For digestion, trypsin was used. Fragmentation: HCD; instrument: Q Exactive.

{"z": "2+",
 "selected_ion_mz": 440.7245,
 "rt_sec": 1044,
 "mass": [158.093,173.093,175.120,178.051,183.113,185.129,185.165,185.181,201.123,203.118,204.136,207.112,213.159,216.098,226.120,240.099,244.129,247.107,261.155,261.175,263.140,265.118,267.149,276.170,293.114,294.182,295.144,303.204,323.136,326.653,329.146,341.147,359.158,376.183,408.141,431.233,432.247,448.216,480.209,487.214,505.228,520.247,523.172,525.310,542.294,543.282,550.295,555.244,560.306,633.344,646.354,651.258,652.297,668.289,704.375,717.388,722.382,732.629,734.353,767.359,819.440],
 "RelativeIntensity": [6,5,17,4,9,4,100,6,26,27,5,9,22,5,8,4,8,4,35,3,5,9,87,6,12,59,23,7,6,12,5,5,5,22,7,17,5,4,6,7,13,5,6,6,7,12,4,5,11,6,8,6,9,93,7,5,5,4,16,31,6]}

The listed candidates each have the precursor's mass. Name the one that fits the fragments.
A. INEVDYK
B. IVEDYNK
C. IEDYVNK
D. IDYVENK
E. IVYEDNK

Option E: IVYEDNK. For the b and y ions, the match counts are 1 for A, 4 for B, 2 for C, 2 for D and 6 for E.

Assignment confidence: very strong, 99%
Fragment matches:
261.155 y2
376.183 y3
505.228 y4
668.289 y5
767.359 y6
213.159 b2
244.129 y2-NH3
359.158 y3-NH3
487.214 y4-H2O
651.258 y5-NH3
185.165 a2
408.141 YED internal